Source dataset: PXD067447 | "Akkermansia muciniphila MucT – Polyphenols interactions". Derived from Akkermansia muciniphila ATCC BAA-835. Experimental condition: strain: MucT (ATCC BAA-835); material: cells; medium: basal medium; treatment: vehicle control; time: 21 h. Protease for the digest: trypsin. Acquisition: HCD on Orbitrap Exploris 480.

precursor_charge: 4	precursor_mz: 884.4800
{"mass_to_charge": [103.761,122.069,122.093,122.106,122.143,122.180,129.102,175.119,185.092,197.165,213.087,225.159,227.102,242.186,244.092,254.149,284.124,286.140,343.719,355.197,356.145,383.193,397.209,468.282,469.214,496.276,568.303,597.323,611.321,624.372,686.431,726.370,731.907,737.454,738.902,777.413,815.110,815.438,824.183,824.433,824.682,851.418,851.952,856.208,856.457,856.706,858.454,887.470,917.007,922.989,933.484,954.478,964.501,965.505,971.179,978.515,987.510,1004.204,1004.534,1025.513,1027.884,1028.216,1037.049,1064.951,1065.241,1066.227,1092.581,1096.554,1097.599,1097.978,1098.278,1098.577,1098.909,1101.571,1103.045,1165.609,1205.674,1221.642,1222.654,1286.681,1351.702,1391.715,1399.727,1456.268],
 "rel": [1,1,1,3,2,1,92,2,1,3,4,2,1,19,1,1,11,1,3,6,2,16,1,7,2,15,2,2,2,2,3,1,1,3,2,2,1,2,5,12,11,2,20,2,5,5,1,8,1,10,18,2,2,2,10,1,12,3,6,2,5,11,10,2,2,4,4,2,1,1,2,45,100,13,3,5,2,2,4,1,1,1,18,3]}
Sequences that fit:
- LKPDAVLPEELKEVEAAPEAMAAALFDLLRER 99%
Chemical formula: C158H260N40O49S
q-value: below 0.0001
Residues whose order the peaks leave open: P8-E9, P18-E19, A20-D27, L28-E31
Fragment annotation:
1098.909 y30^3+ isotope
1098.577 y30^3+
851.952 y15^2+
242.186 b2
1399.727 y25^2+
933.484 y25^3+
383.193 PDAV internal
496.276 PDAVL internal
1101.571 y20^2+
987.510 y18^2+
824.433 y30^4+ isotope
824.682 y30^4+ 2nd isotope
1028.216 y28^3+ isotope
284.124 PDA internal
922.989 y17^2+
971.179 y26^3+
1037.049 y19^2+
887.470 y16^2+
1004.534 y27^3+ isotope
824.183 y30^4+
856.457 y31^4+ isotope
1165.609 y21^2+
1027.884 y28^3+
856.706 y31^4+ 2nd isotope
1066.227 y29^3+
737.454 b7
343.719 y5^2+
1004.204 y27^3+
686.431 y5
1456.268 y26^2+
624.372 b6
597.323 PEELK internal
856.208 y31^4+
568.303 y15^3+
175.119 y1
738.902 y13^2+
225.159 b2-NH3
815.438 y22^3+ isotope
356.145 PEE internal
777.413 y21^3+
1205.674 b11
917.007 b17^2+
286.140 DAV internal
726.370 PEELKE internal
731.907 b13^2+
978.515 y18-H2O^2+
815.110 y22^3+
1286.681 y23^2+
254.149 b5-H2O^2+